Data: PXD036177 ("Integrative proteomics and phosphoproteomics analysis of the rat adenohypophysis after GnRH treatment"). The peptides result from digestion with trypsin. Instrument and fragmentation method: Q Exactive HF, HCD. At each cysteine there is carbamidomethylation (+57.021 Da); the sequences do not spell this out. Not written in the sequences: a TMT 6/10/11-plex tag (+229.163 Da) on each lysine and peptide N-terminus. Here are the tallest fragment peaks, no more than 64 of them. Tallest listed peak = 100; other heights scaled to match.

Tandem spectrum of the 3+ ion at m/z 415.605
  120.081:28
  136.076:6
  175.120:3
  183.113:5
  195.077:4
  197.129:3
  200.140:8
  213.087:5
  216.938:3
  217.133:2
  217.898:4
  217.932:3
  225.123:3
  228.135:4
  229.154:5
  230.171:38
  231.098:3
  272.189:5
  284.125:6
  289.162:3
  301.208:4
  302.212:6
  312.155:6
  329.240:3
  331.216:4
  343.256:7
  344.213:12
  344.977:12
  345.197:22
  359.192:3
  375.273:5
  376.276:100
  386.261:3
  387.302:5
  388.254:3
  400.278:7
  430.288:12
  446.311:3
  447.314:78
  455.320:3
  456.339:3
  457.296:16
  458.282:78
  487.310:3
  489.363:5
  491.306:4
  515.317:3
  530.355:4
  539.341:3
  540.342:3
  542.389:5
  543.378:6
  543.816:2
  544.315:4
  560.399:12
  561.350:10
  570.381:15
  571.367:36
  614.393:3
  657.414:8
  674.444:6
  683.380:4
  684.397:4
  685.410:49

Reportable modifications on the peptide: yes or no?
No, there is none to report.

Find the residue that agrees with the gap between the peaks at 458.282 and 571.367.
Gap 113.085: leucine or isoleucine (L/I), residue mass 113.084.

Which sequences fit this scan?
DLINLAK
Certainty: 98%

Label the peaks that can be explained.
{"376.276": "y1", "447.314": "y2", "560.399": "y3", "674.444": "y4", "345.197": "b1", "458.282": "b2", "571.367": "b3", "685.410": "b4", "542.389": "y3-18", "272.189": "y3-17^2", "657.414": "y4-17", "430.288": "a2", "200.140": "internal IN-28", "228.135": "internal IN", "230.171": "whole tag"}

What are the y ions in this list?
y1, y2, y3 and y4.

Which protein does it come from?
rRNA 2'-O-methyltransferase fibrillarin (Fbl, P22509), residues 205 to 211.

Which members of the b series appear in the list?
b1, b2, b3 and b4.